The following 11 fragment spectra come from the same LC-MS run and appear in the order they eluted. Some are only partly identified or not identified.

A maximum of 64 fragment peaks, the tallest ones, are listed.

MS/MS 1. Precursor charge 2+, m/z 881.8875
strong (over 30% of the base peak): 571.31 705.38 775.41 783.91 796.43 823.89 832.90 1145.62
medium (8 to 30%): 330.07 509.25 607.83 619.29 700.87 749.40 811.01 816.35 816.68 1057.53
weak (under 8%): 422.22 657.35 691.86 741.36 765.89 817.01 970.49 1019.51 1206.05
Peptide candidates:
1. S(ph)PSVS(ph)PSKQPVSTSSK (prob. 0.95)
Peaks accounted for: {"y4": 422.22, "y5": 509.25, "y12-H3PO4++": 607.83, "y13-H3PO4++": 657.35, "y14-H3PO4++": 700.87, "y7": 705.38, "y14-NH3++": 741.36, "y15-H3PO4++": 749.40, "precursor-H3PO4++": 832.90, "y11": 1145.62}

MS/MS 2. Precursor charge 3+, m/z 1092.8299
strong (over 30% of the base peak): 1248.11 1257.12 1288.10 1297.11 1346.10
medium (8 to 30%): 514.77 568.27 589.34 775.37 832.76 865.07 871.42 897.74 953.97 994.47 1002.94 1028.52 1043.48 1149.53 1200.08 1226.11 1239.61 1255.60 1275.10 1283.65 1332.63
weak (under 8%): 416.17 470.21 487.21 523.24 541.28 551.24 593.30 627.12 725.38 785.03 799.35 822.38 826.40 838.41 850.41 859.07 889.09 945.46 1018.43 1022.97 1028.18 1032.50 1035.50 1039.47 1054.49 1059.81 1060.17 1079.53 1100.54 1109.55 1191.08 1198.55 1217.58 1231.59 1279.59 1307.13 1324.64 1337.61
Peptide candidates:
1. GTQEVAPPTPLT(ph)PTSHTANTS(ph)PRPVSGMER (prob. 0.50)
2. GTQEVAPPT(ph)PLTPTSHTANTS(ph)PRPVSGMER (prob. 0.25)
Peaks accounted for (first sequence): {"b4": 416.17, "y9++": 514.77, "b6-H2O": 568.27, "y7": 775.37, "y18-H3PO4++": 953.97, "y18++": 1002.94, "y9": 1028.52, "precursor-H3PO4+++": 1060.17, "y21-H3PO4++": 1149.53, "y21++": 1198.55, "y22-H3PO4++": 1200.08, "y24-H3PO4++": 1297.11, "y25-H3PO4++": 1332.63, "y24-NH3++": 1337.61, "y24++": 1346.10}

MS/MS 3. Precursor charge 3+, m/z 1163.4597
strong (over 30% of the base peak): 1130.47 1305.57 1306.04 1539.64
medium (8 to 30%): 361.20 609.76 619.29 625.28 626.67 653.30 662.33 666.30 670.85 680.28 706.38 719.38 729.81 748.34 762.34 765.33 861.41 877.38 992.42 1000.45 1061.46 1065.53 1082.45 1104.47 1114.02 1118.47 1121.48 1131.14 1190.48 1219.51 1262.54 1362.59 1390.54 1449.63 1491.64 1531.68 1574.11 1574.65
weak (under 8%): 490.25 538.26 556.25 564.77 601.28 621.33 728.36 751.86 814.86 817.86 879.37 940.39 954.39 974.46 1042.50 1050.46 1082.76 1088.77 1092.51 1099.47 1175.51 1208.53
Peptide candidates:
1. DQPS(ph)PC(cam)LSSAEDSGVDEGQGSPSEMVHSSEFR (prob. 0.90)
Peaks accounted for: {"y4": 538.26, "y5": 625.28, "y11++": 653.30, "y6": 762.34, "y15++": 817.86, "y7": 861.41, "b9-H3PO4": 954.39, "y8-H2O": 974.46, "y20++": 1061.46, "y9-NH3": 1104.47, "y10": 1208.53, "y24++": 1262.54, "y11": 1305.57, "y25++": 1306.04, "y26++": 1362.59, "y13": 1449.63, "y29++": 1574.65}

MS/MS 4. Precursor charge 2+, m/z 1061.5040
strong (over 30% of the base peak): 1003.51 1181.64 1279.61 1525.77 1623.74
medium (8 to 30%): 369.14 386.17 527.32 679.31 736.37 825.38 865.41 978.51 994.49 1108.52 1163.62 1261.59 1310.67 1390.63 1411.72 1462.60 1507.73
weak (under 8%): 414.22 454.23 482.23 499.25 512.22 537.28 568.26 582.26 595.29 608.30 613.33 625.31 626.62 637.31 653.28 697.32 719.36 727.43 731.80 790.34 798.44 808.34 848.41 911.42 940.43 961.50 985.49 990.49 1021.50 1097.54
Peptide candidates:
1. QEQINTEPLEDTVLS(ph)PTK (prob. 0.80)
2. QEQINTEPLEDTVLSPT(ph)K (prob. 0.15)
Peaks accounted for (first sequence): {"b3-NH3": 369.14, "b3": 386.17, "b4-NH3": 482.23, "b4": 499.25, "y5-H3PO4": 527.32, "b5-H2O": 595.29, "b6-NH3": 697.32, "y7-H3PO4": 727.43, "b8": 940.43, "y11-H3PO4": 1181.64, "y11-H2O": 1261.59, "y11": 1279.61, "y12-H3PO4": 1310.67, "y12-H2O": 1390.63, "y13-H3PO4": 1411.72, "y14-H3PO4": 1525.77, "y14": 1623.74}

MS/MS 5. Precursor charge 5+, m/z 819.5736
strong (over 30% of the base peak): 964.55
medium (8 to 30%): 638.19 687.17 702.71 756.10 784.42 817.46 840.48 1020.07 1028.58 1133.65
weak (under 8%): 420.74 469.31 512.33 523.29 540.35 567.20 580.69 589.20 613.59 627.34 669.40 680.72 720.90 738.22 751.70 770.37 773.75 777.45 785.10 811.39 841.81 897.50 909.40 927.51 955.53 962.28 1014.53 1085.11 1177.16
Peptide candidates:
1. QADIIKDLAKTNELDFWY(ph)PGAT(ph)HHVAANM(ox)MVDFR (prob. 0.20)
2. QADIIKDLAKTNELDFWY(ph)PGAT(ph)HHVAANMM(ox)VDFR (prob. 0.20)
3. QADIIKDLAKT(ph)NELDFWYPGAT(ph)HHVAANM(ox)MVDFR (prob. 0.10)
4. QADIIKDLAKT(ph)NELDFWY(ph)PGATHHVAANM(ox)MVDFR (prob. 0.10)
Peaks accounted for (first sequence): {"b5-H2O": 523.29, "b6": 669.40, "b13++": 720.90, "b7": 784.42, "b8": 897.50}

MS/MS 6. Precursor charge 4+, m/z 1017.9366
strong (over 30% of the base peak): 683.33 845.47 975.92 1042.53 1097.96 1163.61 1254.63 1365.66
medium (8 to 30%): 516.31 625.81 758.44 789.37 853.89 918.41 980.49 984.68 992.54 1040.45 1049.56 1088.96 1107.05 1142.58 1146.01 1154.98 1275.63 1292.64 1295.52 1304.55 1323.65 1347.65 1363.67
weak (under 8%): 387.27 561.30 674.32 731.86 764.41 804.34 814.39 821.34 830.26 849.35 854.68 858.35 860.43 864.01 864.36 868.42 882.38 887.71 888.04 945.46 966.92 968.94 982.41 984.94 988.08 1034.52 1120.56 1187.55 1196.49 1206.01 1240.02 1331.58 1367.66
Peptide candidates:
1. RPWRPEEAVEDPDEEDEDNT(ph)SEAENGFSLEEVLR (prob. 0.70)
2. RPWRPEEAVEDPDEEDEDNTS(ph)EAENGFSLEEVLR (prob. 0.30)
Peaks accounted for (first sequence): {"y3": 387.27, "y4": 516.31, "b9++": 561.30, "b10++": 625.81, "b11-H2O++": 674.32, "b11++": 683.33, "b12++": 731.86, "y6": 758.44, "b13++": 789.37, "y7": 845.47, "b14++": 853.89, "b15++": 918.41, "b16-H2O++": 966.92, "b16++": 975.92, "y8": 992.54, "b17++": 1040.45, "y9": 1049.56, "b18-H2O++": 1088.96, "b18++": 1097.96, "b19++": 1154.98, "y10": 1163.61, "b20-H3PO4++": 1196.49, "b21-H3PO4++": 1240.02, "y11-NH3": 1275.63, "y11": 1292.64, "y22-NH3++": 1295.52, "b22-H3PO4++": 1304.55, "b11-H2O": 1347.65, "y12": 1363.67, "b11": 1365.66}

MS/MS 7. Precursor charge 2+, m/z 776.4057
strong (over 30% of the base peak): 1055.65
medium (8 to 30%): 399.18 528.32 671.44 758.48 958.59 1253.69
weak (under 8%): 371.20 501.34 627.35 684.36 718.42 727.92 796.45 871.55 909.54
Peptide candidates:
1. TVS(ph)EPSLSGLLQIK (prob. 0.95)
Peaks accounted for: {"b4-H3PO4": 399.18, "y4": 501.34, "y10++": 528.32, "y12-H3PO4++": 627.35, "y6": 671.44, "y7": 758.48, "y8": 871.55, "y9": 958.59, "y10": 1055.65, "y12-H3PO4": 1253.69}

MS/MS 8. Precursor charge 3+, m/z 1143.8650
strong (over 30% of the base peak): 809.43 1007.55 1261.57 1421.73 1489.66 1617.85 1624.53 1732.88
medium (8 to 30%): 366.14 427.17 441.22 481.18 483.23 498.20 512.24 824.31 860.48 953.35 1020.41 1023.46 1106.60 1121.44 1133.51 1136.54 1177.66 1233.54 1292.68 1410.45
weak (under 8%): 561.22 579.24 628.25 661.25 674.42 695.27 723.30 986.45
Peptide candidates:
1. KS(ph)STGS(ph)ISNVLFSTQDPVEDAVFGEATNLKK (prob. 0.10)
2. KS(ph)S(ph)TGSISNVLFSTQDPVEDAVFGEATNLKK (prob. 0.10)
3. KSS(ph)TGS(ph)ISNVLFSTQDPVEDAVFGEATNLKK (prob. 0.10)
4. KS(ph)STGSIS(ph)NVLFSTQDPVEDAVFGEATNLKK (prob. 0.10)
Peaks accounted for (first sequence): {"b10-H3PO4++": 512.24, "b10++": 561.22, "y6": 674.42, "b7-H3PO4": 723.30, "y15++": 809.43, "y8": 860.48, "y9": 1007.55, "b10-H3PO4": 1023.46, "b10": 1121.44, "b11-H3PO4": 1136.54, "y11": 1177.66, "y12": 1292.68, "y13": 1421.73, "y15": 1617.85, "y16": 1732.88}

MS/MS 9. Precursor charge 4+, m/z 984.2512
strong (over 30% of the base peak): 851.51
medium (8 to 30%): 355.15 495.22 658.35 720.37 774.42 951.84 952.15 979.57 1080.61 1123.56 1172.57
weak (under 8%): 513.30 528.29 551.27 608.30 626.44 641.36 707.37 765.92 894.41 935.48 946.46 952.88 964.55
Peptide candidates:
1. SQLSFLPTEAQAQVSPPPPY(ph)PAPQELTQPLLQQPR (prob. 0.25)
2. S(ph)QLSFLPTEAQAQVSPPPPYPAPQELTQPLLQQPR (prob. 0.10)
3. SQLSFLPTEAQAQVS(ph)PPPPYPAPQELTQPLLQQPR (prob. 0.10)
4. SQLS(ph)FLPTEAQAQVSPPPPYPAPQELTQPLLQQPR (prob. 0.10)
Peaks accounted for (first sequence): {"y4": 528.29, "y5": 641.36, "b6-H2O": 658.35, "y13-NH3++": 765.92, "y13++": 774.42, "y7": 851.51, "y8": 979.57, "y9": 1080.61}

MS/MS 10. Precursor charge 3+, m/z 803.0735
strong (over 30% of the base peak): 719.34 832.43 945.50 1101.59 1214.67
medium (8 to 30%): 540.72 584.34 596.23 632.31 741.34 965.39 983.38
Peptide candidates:
1. VTTMT(ph)PASNPIIGVLLSTQNNR (prob. 0.50)
2. VTTMTPAS(ph)NPIIGVLLSTQNNR (prob. 0.15)
3. VT(ph)TMTPASNPIIGVLLSTQNNR (prob. 0.10)
4. VTT(ph)MTPASNPIIGVLLSTQNNR (prob. 0.10)
Peaks accounted for (first sequence): {"y5": 632.31, "y6": 719.34, "y7": 832.43, "y8": 945.50, "b9": 983.38, "y10": 1101.59, "y11": 1214.67}

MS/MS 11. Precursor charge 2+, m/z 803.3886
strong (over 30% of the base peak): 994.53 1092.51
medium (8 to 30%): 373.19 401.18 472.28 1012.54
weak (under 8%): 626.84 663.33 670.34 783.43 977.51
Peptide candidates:
1. (ac)-MNLLPNIES(ph)PVTR (prob. 0.90)
Peaks accounted for: {"a3": 373.19, "b3": 401.18, "y4": 472.28, "y6-H3PO4": 670.34, "y7-H3PO4": 783.43, "y9-H3PO4": 994.53, "y9": 1092.51}

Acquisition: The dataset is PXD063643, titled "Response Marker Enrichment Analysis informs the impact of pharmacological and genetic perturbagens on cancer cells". Sample organism: Homo sapiens. This study builds and validates an enrichment method, Response Marker Enrichment Analysis, for inferring the effects of drugs on cancer cells from proteomics data. In this phosphoproteomics set, three acute myeloid leukaemia cell lines (P31/FUJ, MV4-11, HL-60) were treated with cytarabine for 2, 6 or 24 hours or left as controls, in triplicate, to build compound activity marker signatures. Sample details: strain: P31/FUJ; material: acute myeloid leukaemia cell line cells; health: acute myeloid leukaemia; treatment: cytarabine; dose: 2 µM; time: 24 h; extract: phosphopeptide enrichment (TiO2). The enzyme used for digestion was trypsin. These spectra were measured on Q Exactive.